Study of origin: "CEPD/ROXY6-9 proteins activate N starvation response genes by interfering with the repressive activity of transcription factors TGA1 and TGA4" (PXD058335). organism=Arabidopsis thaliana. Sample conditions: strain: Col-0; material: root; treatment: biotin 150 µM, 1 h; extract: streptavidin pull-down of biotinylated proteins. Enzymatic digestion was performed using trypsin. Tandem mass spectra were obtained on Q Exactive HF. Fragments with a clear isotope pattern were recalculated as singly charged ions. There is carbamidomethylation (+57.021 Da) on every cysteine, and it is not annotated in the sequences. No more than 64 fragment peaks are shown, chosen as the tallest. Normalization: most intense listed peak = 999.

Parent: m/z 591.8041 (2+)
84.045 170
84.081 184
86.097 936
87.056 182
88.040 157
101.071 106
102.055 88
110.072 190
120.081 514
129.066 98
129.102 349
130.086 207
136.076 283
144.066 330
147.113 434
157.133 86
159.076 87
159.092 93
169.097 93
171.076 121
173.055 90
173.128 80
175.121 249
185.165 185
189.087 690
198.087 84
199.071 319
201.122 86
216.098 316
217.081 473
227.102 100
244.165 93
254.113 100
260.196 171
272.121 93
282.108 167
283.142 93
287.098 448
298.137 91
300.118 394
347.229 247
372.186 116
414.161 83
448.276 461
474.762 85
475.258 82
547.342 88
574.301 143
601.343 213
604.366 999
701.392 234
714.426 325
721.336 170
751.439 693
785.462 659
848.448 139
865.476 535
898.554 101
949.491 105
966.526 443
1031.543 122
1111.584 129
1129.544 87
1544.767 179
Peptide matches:
1) DTTNFGVTSLK [0.99]
Mods: none
Elemental formula: C51H83N13O19
Theoretical neutral mass: 1181.5928 Da
Precursor mass error: +0.7 ppm
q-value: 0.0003
Matched peaks: {"y1": 147.11, "y2": 260.20, "y3": 347.23, "y4": 448.28, "y5": 547.34, "y6": 604.37, "y7": 751.44, "y8": 865.48, "y9": 966.53, "b2": 217.08, "y1-18": 129.10, "y1-17": 130.09, "y8-17": 848.45, "y9-17": 949.49, "y9-18(2+)": 474.76, "y9-17(2+)": 475.26, "b2-18": 199.07, "b3-18": 300.12, "b4-18": 414.16, "a1": 88.04, "a2": 189.09, "internal VT-28": 173.13, "internal TN-18": 198.09, "internal VT": 201.12, "internal TN": 216.10, "K-17 immonium": 84.08, "L/I immonium": 86.10, "N immonium": 87.06, "F immonium": 120.08}